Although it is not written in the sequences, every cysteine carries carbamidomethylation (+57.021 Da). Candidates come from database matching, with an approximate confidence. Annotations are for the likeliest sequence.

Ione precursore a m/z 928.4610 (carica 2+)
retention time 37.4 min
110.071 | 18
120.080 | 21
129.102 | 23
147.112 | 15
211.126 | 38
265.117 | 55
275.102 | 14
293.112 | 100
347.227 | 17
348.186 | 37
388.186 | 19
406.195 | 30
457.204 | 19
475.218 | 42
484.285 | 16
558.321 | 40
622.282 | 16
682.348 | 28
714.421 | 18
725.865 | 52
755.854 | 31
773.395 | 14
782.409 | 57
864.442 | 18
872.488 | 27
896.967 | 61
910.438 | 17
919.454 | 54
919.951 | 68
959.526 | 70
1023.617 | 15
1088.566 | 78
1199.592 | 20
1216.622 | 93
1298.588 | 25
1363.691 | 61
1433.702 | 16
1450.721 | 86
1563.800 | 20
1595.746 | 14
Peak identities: y1 = 147.11 | y3 = 348.19 | y5 = 558.32 | y6 = 714.42 | y8 = 872.49 | y9 = 959.53 | y10 = 1088.57 | y11 = 1216.62 | y12 = 1363.69 | y12²⁺ = 682.35 | y13 = 1450.72 | y13²⁺ = 725.87 | y14 = 1563.80 | y14²⁺ = 782.41 | b2 = 293.11 | b3 = 406.20 | b11 = 1298.59 | y1-H2O = 129.10 | y11-NH3 = 1199.59 | y13-NH3 = 1433.70 | y14-H2O²⁺ = 773.40 | b2-H2O = 275.10 | b3-H2O = 388.19 | b4-H2O = 475.22 | b5-H2O = 622.28 | a2 = 265.12 | parent-H2O²⁺ = 919.45 | parent-NH3²⁺ = 919.95 | imm F = 120.08
Proposed peptides: {"EYLSFQESSARPISNK": "very strong, 99%"}
Mods: none
Matched intensity: 82%
Protein: glutathione transferase (LOC116306842, A0A6P8IZ88)
Location: 198-213

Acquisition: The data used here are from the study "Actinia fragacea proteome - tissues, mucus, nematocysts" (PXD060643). The biological source of the sample is Actinia fragacea. Sample conditions: material: nematocysts; extract: SDT buffer protein extract, trypsin digest. Proteins were cut into peptides with trypsin. The data come from Q Exactive HF.